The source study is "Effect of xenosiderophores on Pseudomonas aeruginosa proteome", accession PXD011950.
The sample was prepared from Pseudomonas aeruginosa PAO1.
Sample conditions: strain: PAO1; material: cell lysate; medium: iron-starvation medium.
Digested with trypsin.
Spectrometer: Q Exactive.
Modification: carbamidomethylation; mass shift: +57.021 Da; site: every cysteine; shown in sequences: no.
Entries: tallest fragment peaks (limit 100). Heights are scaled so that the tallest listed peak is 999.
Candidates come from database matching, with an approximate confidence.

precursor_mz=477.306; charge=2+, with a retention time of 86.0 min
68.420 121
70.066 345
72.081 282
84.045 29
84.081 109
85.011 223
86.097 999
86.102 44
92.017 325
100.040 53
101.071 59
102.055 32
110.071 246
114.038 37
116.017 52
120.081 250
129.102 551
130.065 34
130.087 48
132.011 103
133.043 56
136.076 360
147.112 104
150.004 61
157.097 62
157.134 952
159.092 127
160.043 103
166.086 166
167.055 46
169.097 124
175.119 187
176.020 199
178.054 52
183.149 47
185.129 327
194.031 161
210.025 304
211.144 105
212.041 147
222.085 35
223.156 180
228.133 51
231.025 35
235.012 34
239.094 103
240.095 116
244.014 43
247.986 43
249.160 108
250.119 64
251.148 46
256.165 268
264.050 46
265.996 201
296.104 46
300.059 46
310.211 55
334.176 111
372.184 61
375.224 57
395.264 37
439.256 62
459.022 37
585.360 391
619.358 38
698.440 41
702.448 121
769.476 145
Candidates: {"AIAIPIVEK": "confident"}
Chemical formula: C45H80N10O12 | Monoisotopic mass: 952.5957 Da | Share of listed intensity explained: 47% | Bond coverage: 5 of 8 | Source protein: Type VI secretion system baseplate component TssK1 (tssK1, Q9I753) | Location: 317-325 | Organism: Pseudomonas aeruginosa | Precursor neutral mass: 952.597 Da
Assignments:
immonium P 70.066
immonium V 72.081
immonium E-H2O 84.045
immonium K-NH3 84.081
immonium L/I 86.097
immonium E 102.055
y1-H2O 129.102
y1-NH3 130.087
y1 147.112
a2 157.134
b2 185.129
b3 256.165
internal PIV 310.211
y3 375.224
internal IAIP 395.264
internal PIVE 439.256
y5 585.360
y6 698.440
y7 769.476